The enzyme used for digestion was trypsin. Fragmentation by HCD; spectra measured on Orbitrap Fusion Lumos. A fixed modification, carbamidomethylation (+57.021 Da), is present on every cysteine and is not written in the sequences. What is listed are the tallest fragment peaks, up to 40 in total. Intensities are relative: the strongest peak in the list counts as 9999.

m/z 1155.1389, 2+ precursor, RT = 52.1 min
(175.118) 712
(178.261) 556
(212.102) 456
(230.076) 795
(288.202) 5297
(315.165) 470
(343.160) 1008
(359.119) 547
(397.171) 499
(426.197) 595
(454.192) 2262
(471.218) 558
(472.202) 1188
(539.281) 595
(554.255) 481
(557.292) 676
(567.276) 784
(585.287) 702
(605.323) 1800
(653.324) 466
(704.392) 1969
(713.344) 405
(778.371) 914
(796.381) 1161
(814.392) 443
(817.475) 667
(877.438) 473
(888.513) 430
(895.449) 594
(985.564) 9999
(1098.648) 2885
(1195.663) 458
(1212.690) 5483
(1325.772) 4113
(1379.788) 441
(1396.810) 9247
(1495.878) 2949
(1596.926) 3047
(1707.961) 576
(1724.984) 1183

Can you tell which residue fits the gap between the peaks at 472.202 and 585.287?
The step is 113.085; leucine or isoleucine (L/I) has residue mass 113.084 and matches it.

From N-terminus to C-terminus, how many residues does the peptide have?
Its length is 22 residues.

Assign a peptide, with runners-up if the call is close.
- EIDGGLQTVALNLPAIVTTDLR: 99%

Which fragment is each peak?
[(175.12, "y1"), (230.08, "internal DGG"), (288.20, "y2"), (343.16, "internal IDGG"), (397.17, "b4-H2O"), (454.19, "b5-H2O"), (472.20, "b5"), (557.29, "a6"), (567.28, "b6-H2O"), (585.29, "b6"), (605.32, "y5"), (704.39, "y6"), (713.34, "b7"), (796.38, "b8-H2O"), (814.39, "b8"), (817.48, "y7"), (888.51, "y8"), (895.45, "b9-H2O"), (985.56, "y9"), (1098.65, "y10"), (1195.66, "y11-NH3"), (1212.69, "y11"), (1325.77, "y12"), (1379.79, "y13-NH3"), (1396.81, "y13"), (1495.88, "y14"), (1596.93, "y15"), (1707.96, "y16-NH3"), (1724.98, "y16")]

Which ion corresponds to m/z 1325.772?
Ion y12 is the peak at m/z 1325.772: the last 12 residues (LNLPAIVTTDLR), charge 1+.

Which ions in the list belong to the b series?
b5, b6, b7 and b8.

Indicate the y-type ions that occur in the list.
y1, y2, y5, y6, y7, y8, y9, y10, y11, y12, y13, y14, y15 and y16.